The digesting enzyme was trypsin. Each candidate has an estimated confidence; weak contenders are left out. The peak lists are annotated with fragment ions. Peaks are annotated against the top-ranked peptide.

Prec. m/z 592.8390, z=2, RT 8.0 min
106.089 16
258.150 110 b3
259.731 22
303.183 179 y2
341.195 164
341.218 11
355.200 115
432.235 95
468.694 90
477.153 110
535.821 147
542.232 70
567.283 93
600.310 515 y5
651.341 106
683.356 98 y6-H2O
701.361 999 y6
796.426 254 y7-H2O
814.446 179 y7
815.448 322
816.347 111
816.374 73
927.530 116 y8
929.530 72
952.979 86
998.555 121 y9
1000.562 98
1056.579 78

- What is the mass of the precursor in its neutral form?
  1183.663 Da, i.e. (m/z − 1.00728) × 2.

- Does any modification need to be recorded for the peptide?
  No reportable modification.

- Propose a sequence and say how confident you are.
  VSALLTPAEQR - 0.99

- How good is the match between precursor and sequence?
  m/z calculated: 592.8353. Resulting error: +6.2 ppm.